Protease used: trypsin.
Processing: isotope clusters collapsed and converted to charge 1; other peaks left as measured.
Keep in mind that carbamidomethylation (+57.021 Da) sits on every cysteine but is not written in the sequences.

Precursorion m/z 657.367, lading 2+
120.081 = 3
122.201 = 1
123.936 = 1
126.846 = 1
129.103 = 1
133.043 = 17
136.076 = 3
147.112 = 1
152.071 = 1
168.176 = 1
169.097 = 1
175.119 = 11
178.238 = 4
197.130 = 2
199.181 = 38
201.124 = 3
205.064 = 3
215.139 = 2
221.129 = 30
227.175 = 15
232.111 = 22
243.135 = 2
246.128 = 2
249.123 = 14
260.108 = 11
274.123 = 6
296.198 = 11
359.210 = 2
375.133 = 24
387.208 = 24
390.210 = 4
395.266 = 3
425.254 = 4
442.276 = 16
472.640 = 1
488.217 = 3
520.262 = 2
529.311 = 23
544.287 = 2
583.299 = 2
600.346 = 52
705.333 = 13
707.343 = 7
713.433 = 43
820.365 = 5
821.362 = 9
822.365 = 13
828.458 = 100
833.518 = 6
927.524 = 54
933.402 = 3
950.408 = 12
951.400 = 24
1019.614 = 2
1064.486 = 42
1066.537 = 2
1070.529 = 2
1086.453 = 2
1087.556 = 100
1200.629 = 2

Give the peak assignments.
175.119 (y_1), 442.276 (y_4), 529.311 (y_5), 600.346 (y_6), 713.433 (y_7), 828.458 (y_8), 927.524 (y_9), 1087.556 (y_10), 544.287 (y_10++), 1200.629 (y_11), 227.175 (b_2), 387.208 (b_3), 425.254 (y_4-NH3), 1070.529 (y_10-NH3), 583.299 (b_5-H2O), 199.181 (a_2), 359.210 (a_3), 169.097 (int. PA), 232.111 (int. CV-CO), 246.128 (int. IC-CO), 260.108 (int. CV), 274.123 (int. IC), 375.133 (int. CVD), 488.217 (int. ICVD), 133.043 (imm C(cam))

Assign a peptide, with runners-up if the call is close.
1. IICVDIASPAVR: high

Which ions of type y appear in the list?
y1, y4, y5, y6, y7, y8, y9, y10 and y11.

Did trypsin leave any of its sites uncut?
Missed sites: 0.